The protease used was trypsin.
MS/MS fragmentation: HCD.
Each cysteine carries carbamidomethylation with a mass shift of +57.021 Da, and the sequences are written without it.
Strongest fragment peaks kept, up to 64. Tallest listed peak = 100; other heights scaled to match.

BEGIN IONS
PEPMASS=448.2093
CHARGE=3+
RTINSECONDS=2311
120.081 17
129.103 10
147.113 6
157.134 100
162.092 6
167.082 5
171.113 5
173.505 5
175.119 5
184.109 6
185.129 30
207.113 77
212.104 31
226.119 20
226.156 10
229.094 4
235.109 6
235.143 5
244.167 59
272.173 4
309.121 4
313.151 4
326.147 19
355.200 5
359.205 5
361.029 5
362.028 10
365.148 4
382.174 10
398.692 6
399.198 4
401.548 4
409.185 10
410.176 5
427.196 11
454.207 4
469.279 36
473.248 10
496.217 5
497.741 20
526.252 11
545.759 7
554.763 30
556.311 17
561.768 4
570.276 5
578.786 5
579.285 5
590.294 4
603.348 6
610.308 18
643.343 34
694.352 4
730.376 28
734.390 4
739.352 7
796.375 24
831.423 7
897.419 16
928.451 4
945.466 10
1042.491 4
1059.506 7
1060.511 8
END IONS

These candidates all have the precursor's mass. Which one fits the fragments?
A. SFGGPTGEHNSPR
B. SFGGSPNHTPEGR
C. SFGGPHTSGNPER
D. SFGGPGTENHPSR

A, that is, SFGGPTGEHNSPR. The matched b and y ions number 13 for A, 5 for B, 6 for C and 9 for D.

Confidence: 0.99
Fragment ions: 120.081 is F immonium; 175.119 is y1; 207.113 is a2; 212.104 is int(GGP); 235.109 is b2; 272.173 is y2; 313.151 is int(GGPT); 359.205 is y3; 398.692 is y7(2+); 473.248 is y4; 497.741 is y9(2+); 526.252 is y10(2+); 545.759 is y11-18(2+); 554.763 is y11(2+); 610.308 is y5; 739.352 is y6; 796.375 is y7; 897.419 is y8